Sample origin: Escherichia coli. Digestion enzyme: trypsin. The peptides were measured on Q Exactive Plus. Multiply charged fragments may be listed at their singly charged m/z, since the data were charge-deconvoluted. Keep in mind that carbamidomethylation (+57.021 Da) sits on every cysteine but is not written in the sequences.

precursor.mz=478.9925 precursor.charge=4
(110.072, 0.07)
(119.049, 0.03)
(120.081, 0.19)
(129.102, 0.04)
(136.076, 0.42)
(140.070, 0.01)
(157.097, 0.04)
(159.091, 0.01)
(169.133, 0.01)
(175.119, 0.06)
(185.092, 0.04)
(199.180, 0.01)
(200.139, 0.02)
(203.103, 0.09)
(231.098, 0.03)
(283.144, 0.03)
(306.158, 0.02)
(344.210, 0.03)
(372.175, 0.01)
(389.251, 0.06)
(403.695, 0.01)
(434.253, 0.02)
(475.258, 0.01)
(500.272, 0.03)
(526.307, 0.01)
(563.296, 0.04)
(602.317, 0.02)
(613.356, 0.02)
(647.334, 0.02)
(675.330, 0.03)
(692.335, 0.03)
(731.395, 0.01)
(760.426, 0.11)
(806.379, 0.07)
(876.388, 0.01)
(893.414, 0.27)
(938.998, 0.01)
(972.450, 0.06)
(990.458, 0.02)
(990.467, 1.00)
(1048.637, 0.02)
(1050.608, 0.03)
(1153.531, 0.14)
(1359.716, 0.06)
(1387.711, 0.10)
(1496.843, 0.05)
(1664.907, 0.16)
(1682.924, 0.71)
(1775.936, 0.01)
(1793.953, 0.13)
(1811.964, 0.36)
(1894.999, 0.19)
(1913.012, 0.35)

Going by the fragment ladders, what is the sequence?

The precursor sits at m/z 478.9925 with charge 4+, so the neutral mass is 1911.941 Da.

y ions, from the C-terminus, starting at water plus a proton (19.018):
y1 175.119: +156.101 = R
y2 306.158: +131.039 = M
y3 434.253: +128.095 = K
y4 563.296: +129.043 = E
y5 692.335: +129.039 = E
y6 806.379: +114.044 = N
y7 893.414: +87.035 = S
y8 990.467: +97.053 = P
y9 1153.531: +163.064 = Y
Beyond the last y ion, up to the whole peptide (MH+): 759.42 = a gap (residues unknown)

b series from the N-terminal end, starting value H+ (1.007):
b ion 500.272: +499.265 = a gap (residues unknown)
b ion 613.356: +113.084 = L/I
b ion 760.426: +147.070 = F

Sequence with mass gaps: (499.265 Da)LFYPSNEEKMR. Read L as L or I.

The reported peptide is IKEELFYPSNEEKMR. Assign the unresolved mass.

499.265 = IKEE (calculated 499.264)
Total: 1911.940 Da calculated, 1911.941 Da from the precursor.

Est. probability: 99%
What each peak is:
120.081	Imm-F
136.076	Imm-Y
157.097	internal PS-CO
175.119	y_1
185.092	internal PS
306.158	y_2
372.175	internal EEL
403.695	y_6 2+
434.253	y_3
500.272	b_4
563.296	y_4
613.356	b_5
692.335	y_5
760.426	b_6
806.379	y_6
876.388	y_7-NH3
893.414	y_7
972.450	y_8-H2O
990.467	y_8
1153.531	y_9